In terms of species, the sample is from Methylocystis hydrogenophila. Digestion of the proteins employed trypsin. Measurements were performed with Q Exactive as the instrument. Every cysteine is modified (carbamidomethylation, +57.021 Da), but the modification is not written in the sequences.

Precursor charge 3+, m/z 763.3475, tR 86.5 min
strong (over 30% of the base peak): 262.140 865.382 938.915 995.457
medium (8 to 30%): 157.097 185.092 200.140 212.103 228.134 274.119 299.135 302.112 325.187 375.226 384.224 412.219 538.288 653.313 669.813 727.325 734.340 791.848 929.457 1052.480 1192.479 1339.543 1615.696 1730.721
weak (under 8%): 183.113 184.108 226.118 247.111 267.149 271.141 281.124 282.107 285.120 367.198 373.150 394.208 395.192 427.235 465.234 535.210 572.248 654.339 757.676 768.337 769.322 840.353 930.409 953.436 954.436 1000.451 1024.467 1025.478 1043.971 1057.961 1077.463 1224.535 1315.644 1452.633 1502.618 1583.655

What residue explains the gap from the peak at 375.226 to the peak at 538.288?
Delta = 163.062; match: tyrosine (Y) (residue mass 163.063).

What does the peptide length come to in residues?
Number of residues: 19.

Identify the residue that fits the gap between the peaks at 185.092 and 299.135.
Between the peaks lies a gap of 114.043, matching asparagine (N), for which the residue mass is 114.043.

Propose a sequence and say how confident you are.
{"SPNIFFEDVAREDDDYLDK": "99%"}

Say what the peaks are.
262.140,y2
375.226,y3
538.288,y4
653.313,y5
768.337,y6
669.813,y11++
727.325,y12++
791.848,y13++
865.382,y14++
938.915,y15++
995.457,y16++
1052.480,y17++
734.340,y18+++
185.092,b2
299.135,b3
412.219,b4
930.409,y15-NH3++
1043.971,y17-NH3++
281.124,b3-H2O
282.107,b3-NH3
394.208,b4-H2O
395.192,b4-NH3
157.097,a2
271.141,a3
384.224,a4
757.676,prec-NH3+++
184.108,internal PN-CO
200.140,internal NI-CO
212.103,internal PN
228.134,internal NI
325.187,internal PNI